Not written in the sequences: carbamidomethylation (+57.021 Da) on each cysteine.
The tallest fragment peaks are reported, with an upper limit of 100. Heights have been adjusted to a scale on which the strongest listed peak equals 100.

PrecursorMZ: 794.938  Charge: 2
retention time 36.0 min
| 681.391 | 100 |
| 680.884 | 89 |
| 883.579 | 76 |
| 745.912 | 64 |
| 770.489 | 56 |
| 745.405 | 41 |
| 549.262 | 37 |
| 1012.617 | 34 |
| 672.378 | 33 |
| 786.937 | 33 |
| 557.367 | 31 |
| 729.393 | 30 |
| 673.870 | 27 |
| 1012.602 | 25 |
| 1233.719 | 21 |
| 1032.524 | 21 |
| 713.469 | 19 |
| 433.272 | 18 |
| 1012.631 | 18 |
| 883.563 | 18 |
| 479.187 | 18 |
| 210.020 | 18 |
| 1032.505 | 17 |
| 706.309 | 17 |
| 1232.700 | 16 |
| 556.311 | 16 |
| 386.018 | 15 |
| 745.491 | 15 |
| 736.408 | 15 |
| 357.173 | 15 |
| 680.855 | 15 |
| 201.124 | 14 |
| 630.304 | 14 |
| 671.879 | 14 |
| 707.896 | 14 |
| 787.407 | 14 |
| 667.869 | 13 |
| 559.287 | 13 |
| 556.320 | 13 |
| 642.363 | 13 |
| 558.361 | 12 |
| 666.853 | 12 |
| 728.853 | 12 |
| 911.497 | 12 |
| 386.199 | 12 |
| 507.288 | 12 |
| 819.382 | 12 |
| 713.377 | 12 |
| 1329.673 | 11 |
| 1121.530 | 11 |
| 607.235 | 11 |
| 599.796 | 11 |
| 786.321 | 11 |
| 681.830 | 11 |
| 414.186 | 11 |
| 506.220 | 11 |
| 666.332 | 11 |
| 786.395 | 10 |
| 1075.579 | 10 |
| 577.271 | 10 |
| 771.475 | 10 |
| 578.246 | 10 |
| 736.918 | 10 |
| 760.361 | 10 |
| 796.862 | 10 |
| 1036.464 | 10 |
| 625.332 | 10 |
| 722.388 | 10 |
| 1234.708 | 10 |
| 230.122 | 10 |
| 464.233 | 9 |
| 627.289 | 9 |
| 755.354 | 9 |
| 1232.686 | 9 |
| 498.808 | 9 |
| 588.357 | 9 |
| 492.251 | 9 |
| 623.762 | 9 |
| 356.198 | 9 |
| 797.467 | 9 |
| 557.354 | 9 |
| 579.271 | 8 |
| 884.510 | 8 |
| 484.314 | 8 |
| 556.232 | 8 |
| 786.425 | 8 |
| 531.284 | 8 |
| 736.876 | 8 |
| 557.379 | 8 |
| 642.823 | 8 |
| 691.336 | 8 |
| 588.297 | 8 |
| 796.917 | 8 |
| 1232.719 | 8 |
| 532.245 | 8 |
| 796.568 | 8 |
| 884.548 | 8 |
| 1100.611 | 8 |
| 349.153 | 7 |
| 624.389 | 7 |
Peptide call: VEQGYEIGRPSLIK
ID confidence: 99%
Modifications: none
Calculated mass: 1587.8621 Da
Bonds covered: 9 of 13
From protein: PhzF family phenazine biosynthesis protein (NEF87_003859, A0ABY6HVN8)
Residues: 245-258
Species: Candidatus Lokiarchaeum
Measured neutral mass: 1587.861 Da
Residues whose order the peaks leave open: G4-Y5, P10-L12, I13-K14
Assignments:
201.124  a2
349.153  internal-QGY
357.173  b3
557.367  y5
577.271  b5
599.796  b11-H2O++
671.879  y12-H2O++
672.378  y12-NH3++
680.884  y12++
681.391  y12++ 13C
706.309  b6
713.377  b13-NH3++
713.469  y6
736.408  y13-H2O++
745.405  y13++
745.912  y13++ 13C
770.489  y7
786.425  prec-NH3++
819.382  b7
883.579  y8
1012.617  y9
1032.505  b9
1232.700  y11
1329.673  b12

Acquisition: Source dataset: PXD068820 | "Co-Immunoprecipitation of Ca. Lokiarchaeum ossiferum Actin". Organism(s): Candidatus Lokiarchaeum ossiferum. Sample conditions: material: formaldehyde-crosslinked cell lysate; treatment: IgG beads (control); extract: immunoprecipitation, on-bead digest. Digest: trypsin. Note that the instrument was timsTOF HT.